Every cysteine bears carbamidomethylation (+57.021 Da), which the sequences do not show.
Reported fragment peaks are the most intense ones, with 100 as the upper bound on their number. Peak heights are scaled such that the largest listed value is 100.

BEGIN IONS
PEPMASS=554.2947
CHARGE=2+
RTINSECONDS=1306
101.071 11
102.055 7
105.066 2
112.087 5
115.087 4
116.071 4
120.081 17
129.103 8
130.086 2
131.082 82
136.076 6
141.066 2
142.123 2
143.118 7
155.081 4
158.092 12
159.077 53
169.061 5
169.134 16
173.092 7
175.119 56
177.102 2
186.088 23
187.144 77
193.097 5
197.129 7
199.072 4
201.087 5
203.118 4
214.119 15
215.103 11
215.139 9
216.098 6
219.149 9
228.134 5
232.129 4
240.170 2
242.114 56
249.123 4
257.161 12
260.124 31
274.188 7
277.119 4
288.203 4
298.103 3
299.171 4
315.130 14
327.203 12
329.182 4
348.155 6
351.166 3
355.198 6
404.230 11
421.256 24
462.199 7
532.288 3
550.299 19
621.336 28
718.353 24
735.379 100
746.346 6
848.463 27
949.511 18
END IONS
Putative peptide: SATINAEFVR (confidence 0.99)
Mods: none
Molecular formula: C48H78N14O16
Monoisotopic mass: 1106.5720 Da
Error: +2.5 ppm
Intensity explained: 84%
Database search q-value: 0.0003
From protein: Cartilage intermediate layer protein 1 (Cilp, Q66K08)
Position in protein: 296-305
Protein's organism: Mus musculus
Observed mass: 1106.575 Da
Fragment annotation: 735.379 y6, 131.082 a2, 187.144 TI-CO internal, 242.114 b3-H2O, 175.119 y1, 159.077 b2, 260.124 b3, 621.336 y5, 848.463 y7, 421.256 y3, 718.353 y6-NH3, 186.088 NA internal, 550.299 y4, 949.511 y8, 120.081 immonium F, 315.130 NAE internal, 158.092 y1-NH3, 257.161 y2-NH3, 404.230 y3-NH3, 215.139 TI internal, 274.188 y2, 462.199 NAEF internal, 102.055 immonium E, 173.092 AT internal, 197.129 TI-H2O internal, 348.155 AEF internal, 355.198 b4-H2O, 201.087 AE internal, 228.134 IN internal, 112.087 immonium R-NH3, 155.081 AT-H2O internal, 232.129 a3, 329.182 TIN internal, 277.119 EF internal, 249.123 EF-CO internal, 299.171 INA internal, 532.288 y4-H2O, 141.066 b2-H2O

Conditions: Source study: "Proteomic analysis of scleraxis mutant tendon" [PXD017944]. The sample was sourced from Mus musculus. Recorded for this sample: material: plantaris tendon; genotype: wild type; treatment: mechanical overload; time: 14 days overload; extract: 4 M guanidine-HCl soluble fraction. The protease used was trypsin. Instrument | Q Exactive.